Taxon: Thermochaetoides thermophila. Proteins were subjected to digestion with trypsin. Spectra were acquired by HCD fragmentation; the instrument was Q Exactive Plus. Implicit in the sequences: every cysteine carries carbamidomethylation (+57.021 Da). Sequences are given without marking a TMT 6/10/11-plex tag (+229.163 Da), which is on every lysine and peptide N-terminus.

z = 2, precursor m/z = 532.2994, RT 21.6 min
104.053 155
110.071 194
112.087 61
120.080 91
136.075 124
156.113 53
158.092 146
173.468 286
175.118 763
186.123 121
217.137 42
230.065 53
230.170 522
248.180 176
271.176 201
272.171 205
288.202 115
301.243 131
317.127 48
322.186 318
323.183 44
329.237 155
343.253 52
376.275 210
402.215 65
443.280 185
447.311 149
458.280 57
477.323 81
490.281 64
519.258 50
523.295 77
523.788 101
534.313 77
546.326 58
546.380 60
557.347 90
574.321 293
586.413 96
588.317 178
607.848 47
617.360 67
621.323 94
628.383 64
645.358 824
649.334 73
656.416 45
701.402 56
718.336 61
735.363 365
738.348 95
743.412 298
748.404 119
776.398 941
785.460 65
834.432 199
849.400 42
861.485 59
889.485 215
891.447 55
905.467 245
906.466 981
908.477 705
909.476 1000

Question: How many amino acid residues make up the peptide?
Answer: The peptide is 7 residues long.

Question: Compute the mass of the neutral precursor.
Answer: Evaluating 2 × (m/z − 1.00728) gives 1062.584 Da.

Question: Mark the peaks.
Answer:
mz,ion
175.12,y1
288.20,y2
490.28,y4
621.32,y5
735.36,y6
329.24,b1
443.28,b2
574.32,b3
645.36,b4
776.40,b5
889.49,b6
158.09,y1-NH3
271.18,y2-NH3
402.22,y3-NH3
718.34,y6-NH3
301.24,a1
546.33,a3
617.36,a4
748.40,a5
861.49,a6
523.30,precursor-H2O²⁺
523.79,precursor-NH3²⁺
317.13,internal NMA
104.05,imm(M)
112.09,imm(R-NH3)
230.17,whole tag

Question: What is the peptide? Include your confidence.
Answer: VNMAMLR (0.99)

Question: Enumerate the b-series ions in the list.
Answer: b1, b2, b3, b4, b5 and b6.

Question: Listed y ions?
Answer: y1, y2, y4, y5 and y6.

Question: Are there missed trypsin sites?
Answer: None were missed.